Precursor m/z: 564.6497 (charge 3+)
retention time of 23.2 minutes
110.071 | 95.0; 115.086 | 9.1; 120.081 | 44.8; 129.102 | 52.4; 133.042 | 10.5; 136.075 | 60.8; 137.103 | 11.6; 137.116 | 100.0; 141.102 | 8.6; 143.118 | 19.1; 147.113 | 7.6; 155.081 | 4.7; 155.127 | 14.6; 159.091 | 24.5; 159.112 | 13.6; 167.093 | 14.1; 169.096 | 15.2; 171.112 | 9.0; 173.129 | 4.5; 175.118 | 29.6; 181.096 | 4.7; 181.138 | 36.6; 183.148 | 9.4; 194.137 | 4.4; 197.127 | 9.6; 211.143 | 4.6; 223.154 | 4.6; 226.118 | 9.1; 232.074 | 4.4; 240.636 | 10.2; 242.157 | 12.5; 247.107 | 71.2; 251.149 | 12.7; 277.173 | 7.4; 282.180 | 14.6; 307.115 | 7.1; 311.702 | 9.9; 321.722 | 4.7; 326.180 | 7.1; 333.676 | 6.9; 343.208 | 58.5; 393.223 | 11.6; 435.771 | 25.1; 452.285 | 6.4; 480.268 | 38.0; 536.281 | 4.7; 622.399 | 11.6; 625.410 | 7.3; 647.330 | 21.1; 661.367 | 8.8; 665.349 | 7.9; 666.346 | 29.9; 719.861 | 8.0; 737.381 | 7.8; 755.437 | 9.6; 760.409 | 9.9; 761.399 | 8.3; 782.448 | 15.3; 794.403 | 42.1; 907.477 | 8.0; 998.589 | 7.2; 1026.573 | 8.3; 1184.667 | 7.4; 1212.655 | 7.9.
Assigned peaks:
y1	175.118
y3	343.208
y4	480.268
y4(2+)	240.636
y5	666.346
y5(2+)	333.676
y6	737.381
y7	794.403
y8	907.477
b2	171.112
b6	625.410
b7(2+)	393.223
b10	1026.573
b11	1212.655
y3-NH3	326.180
a2	143.118
a10	998.589
a11	1184.667
H immonium	110.071
C(cam) immonium	133.042
W immonium	159.091
Best candidate: GLRKVAC(cam)IGAWHPAR, probability 99%
Modified residues: carbamidomethylation on C7 | Molecular formula: C75H122N26O17S | Calculated monoisotopic mass: 1690.9202 Da | Share of listed intensity explained: 38% | Backbone bonds with an ion: 9 of 14 | Residues the ladder does not order: G1-L2, R3-A6, P13-A14

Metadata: The sample material stems from Homo sapiens. Note that fragmentation was by HCD.